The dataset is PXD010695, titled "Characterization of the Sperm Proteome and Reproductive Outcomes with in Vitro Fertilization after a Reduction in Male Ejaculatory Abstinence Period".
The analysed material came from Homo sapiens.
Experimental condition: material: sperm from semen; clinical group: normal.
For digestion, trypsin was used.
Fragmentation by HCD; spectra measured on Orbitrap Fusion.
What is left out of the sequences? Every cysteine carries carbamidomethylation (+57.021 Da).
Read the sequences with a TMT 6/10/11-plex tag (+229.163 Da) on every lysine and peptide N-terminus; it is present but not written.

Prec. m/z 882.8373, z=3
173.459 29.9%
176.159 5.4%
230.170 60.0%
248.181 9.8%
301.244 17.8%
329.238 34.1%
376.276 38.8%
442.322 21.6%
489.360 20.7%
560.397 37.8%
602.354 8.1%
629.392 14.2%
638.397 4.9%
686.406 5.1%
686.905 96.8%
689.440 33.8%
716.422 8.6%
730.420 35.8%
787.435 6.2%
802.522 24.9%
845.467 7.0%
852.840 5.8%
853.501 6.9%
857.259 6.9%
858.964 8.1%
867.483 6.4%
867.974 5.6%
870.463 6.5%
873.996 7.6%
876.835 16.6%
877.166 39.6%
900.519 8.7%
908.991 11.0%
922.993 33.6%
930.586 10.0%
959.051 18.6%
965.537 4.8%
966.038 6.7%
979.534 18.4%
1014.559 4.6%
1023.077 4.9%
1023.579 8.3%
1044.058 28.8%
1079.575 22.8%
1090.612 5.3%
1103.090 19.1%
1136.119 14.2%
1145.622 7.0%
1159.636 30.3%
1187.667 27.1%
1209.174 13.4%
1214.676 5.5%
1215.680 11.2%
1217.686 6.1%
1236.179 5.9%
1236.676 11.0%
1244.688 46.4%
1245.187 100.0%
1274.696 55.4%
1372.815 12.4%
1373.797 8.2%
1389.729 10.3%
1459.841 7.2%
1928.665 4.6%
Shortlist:
- VLCQGLKDSPCQLEALK (high)
Modifications: only the fixed ones
Chemical formula: C107[13C]12H203N26[15N]3O33S2
Theoretical neutral mass: 2645.4853 Da
Error: +1.8 ppm
Intensity explained: 71%
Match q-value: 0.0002
Taxon: Homo sapiens
Observed mass: 2645.490 Da
Residues the ladder does not order: none
Ion assignments:
230.170 → intact tag
301.244 → a_1
329.238 → b_1
376.276 → y_1
442.322 → b_2
489.360 → y_2
560.397 → y_3
602.354 → b_3
629.392 → b_7++
686.905 → b_8++
689.440 → y_4
730.420 → b_4
787.435 → b_5
802.522 → y_5
858.964 → b_11++
873.996 → y_11++
876.835 → precursor-H2O+++
877.166 → precursor-NH3+++
900.519 → b_6
922.993 → b_12++
930.586 → y_6
959.051 → y_13++
979.534 → b_13++
1014.559 → y_14-NH3++
1023.077 → y_14++
1023.579 → y_14++ 13C
1044.058 → b_14++
1079.575 → b_15++
1090.612 → y_7
1103.090 → y_15++
1136.119 → b_16++
1159.636 → y_16++
1187.667 → y_8
1274.696 → y_9
1372.815 → b_8
1389.729 → y_10
1459.841 → b_9